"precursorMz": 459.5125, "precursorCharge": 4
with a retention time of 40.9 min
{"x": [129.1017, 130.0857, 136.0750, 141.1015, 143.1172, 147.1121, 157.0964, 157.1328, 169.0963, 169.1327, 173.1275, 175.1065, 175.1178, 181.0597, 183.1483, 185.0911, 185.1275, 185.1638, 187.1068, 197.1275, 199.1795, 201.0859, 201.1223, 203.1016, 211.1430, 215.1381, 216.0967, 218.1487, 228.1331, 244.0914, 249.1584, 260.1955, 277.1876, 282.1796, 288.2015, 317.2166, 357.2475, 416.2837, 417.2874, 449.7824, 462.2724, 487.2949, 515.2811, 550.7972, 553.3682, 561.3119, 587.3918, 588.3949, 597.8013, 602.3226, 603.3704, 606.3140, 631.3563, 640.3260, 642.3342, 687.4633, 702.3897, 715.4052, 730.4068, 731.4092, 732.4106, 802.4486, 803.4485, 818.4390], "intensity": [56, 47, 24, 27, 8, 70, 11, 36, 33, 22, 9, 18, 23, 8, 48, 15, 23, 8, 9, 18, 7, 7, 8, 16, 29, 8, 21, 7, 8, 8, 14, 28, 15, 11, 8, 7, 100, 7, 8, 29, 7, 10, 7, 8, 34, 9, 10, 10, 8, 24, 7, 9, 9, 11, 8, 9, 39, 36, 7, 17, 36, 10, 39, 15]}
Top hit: APLADKKEETQAPVPLK (prob. 90%)
Mods: none; Mass error: +0.5 ppm; Share of listed intensity explained: 36%; Protein: SERPINE1 mRNA binding protein 1a (SERBP1, A0A671W122); Protein positions: 67-83; Species: Sparus aurata; Precursor neutral mass: 1834.021 Da; Order not shown by the fragments: A1-P2, A4-Q11, P13-V14
Identified fragments:
y3+: 357.25
y1+: 147.11
y1-H2O+: 129.10
y1-NH3+: 130.09
y5+: 553.37
b2+: 169.10
y2+: 260.20
a2+: 141.10
y5++: 277.19
b3+: 282.18
b11++: 606.31
b11-NH3++: 597.80
internal KKEE: 515.28

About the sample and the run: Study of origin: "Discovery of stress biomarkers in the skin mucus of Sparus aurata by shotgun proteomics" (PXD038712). Organism of origin: Sparus aurata. Sample conditions: material: skin mucus; treatment: hypoxia. Protein cleavage by trypsin. Run on Q Exactive.